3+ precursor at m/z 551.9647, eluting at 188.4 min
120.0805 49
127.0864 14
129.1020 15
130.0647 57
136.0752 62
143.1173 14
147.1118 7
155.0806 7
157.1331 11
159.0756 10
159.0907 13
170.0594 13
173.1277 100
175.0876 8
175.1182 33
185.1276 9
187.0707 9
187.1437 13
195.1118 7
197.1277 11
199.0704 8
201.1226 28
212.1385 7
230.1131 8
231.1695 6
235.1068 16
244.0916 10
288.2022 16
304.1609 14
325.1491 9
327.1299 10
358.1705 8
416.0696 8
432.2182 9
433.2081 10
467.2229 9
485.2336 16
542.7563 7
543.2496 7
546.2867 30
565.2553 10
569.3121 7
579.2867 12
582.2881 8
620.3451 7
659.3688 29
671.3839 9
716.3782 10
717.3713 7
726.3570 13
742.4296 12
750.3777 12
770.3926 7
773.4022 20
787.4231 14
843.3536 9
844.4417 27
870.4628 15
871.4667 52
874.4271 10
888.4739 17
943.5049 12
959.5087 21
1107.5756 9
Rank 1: QLENPLATQLLEER
Reliability: 99%
Mods: none
Calculated monoisotopic mass: 1652.8733 Da
Precursor error: -0.7 ppm
Explained intensity: 21%
Peak identities:
- 175.1182: y1
- 304.1609: y2
- 546.2867: y4
- 659.3688: y5
- 787.4231: y6
- 888.4739: y7
- 959.5087: y8
- 485.2336: b4
- 582.2881: b5
- 770.3926: y6-NH3
- 870.4628: y7-H2O
- 467.2229: b4-H2O
- 565.2553: b5-NH3

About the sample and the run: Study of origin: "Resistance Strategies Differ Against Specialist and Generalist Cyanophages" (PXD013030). Conditions of this sample: organism: Synechococcus; treatment: cyanophage infection. Enzyme: trypsin. These are HCD spectra acquired on Q Exactive.